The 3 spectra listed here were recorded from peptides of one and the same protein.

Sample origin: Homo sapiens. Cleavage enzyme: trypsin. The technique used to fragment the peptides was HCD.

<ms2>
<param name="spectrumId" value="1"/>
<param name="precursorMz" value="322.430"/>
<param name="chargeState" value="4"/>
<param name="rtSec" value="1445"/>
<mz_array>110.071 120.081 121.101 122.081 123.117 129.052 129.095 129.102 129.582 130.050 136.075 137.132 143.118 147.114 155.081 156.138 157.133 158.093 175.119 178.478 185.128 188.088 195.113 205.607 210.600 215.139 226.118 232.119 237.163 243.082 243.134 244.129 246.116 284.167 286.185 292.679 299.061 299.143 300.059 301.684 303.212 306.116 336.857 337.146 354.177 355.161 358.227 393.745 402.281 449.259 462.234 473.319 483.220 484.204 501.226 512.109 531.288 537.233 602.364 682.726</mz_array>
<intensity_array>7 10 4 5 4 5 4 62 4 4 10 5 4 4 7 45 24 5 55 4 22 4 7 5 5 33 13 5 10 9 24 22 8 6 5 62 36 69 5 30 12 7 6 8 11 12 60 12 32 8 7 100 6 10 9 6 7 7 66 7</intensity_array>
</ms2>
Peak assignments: y_4 at 473.32, y_5 at 602.36, y_5-H2O²⁺ at 292.68, y_6²⁺ at 358.23, y_1 at 175.12, int(LE-CO) at 215.14, y_3 at 402.28, y_5²⁺ at 301.68, int(AL-CO) at 157.13, int(LE) at 243.13, b_2 at 244.13, int(AL) at 185.13, b_2-H2O at 226.12, y_2 at 303.21, b_3-NH3 at 355.16, y_7²⁺ at 393.75, b_3-H2O at 354.18, b_4-NH3 at 484.20, y_4²⁺ at 237.16, b_4 at 501.23, y_8-H2O²⁺ at 449.26, b_4-H2O at 483.22, y_1-NH3 at 158.09, y_2-NH3 at 286.19
Proposed peptide: KDQEALEAVKR
Posterior probability: 90%

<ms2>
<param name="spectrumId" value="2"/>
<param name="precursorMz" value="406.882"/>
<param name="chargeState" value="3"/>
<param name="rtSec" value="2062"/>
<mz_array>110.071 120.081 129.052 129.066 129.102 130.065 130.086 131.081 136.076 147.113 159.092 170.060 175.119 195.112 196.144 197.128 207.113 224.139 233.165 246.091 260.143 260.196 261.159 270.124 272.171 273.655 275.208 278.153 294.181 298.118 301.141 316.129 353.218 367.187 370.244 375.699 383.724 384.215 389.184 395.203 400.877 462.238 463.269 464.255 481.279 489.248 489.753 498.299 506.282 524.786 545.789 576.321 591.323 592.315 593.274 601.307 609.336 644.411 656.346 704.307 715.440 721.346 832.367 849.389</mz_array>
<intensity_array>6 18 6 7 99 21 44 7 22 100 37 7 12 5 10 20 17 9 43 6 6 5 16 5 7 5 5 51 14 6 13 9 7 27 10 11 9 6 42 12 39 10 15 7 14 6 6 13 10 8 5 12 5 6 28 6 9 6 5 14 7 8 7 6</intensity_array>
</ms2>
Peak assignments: y_1 at 147.11, y_1-H2O at 129.10, y_2 at 278.15, y_1-NH3 at 130.09, y_3-H2O at 389.18, precursor-H2O³⁺ at 400.88, imm. W at 159.09, y_4 at 593.27, y_5-NH3 at 704.31, b_4-NH3 at 481.28, b_4 at 498.30, b_3 at 370.24, b_7-H2O²⁺ at 462.24, b_2-H2O at 224.14, int(WE) at 316.13, b_5-NH3 at 609.34, y_6-NH3 at 832.37, b_3-NH3 at 353.22, y_6 at 849.39, y_2-H2O at 260.14, y_7²⁺+i at 489.75, int(WE-H2O) at 298.12, y_7²⁺ at 489.25, y_8²⁺ at 545.79
Proposed peptide: QLKQQWEMK
Posterior probability: 99%

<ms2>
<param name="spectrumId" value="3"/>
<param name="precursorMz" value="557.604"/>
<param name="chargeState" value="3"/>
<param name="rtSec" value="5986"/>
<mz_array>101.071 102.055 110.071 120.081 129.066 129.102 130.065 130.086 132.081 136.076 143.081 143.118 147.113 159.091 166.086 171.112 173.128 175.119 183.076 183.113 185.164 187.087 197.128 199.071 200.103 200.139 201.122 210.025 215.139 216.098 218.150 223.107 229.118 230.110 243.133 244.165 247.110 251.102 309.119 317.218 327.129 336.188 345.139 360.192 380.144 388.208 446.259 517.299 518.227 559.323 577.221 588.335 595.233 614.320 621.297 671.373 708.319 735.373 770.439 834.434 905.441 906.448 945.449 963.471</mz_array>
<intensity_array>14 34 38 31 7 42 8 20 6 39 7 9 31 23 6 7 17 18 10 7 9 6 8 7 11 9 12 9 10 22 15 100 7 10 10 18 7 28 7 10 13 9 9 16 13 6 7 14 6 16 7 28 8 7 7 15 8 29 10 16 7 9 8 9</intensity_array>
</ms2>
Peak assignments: a_2 at 223.11, y_1-H2O at 129.10, imm. Y at 136.08, imm. E at 102.06, y_1 at 147.11, y_7 at 735.37, b_2 at 251.10, y_6 at 588.34, int(SQ) at 216.10, y_1-NH3 at 130.09, y_8 at 834.43, y_2 at 218.15, y_7-CH4SO at 671.37, y_5 at 517.30, imm. Q at 101.07, int(ESQ-H2O) at 327.13, b_3 at 380.14, y_2-NH3 at 201.12, y_3 at 317.22, int(IE-CO) at 215.14, y_8-CH4SO at 770.44, int(IE) at 243.13, int(VA-CO) at 143.12, int(ESQ) at 345.14, y_2-H2O at 200.14, y_9 at 963.47, b_6 at 708.32, b_5 at 595.23, y_4 at 446.26, int(VM[Oxidation]) at 247.11, int(EV) at 229.12, int(AA) at 143.08, int(VA) at 171.11, b_5-H2O at 577.22
Proposed peptide: SYESQIEVM[Oxidation]AAEVAK
Posterior probability: 99%

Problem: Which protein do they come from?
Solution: Structural maintenance of chromosomes protein 2 (SMC2, O95347).

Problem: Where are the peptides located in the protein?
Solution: KDQEALEAVKR (446-456), QLKQQWEMK (714-722), SYESQIEVMAAEVAK (849-863).

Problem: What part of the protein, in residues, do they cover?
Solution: 35 of 1197 amino acid residues (3%).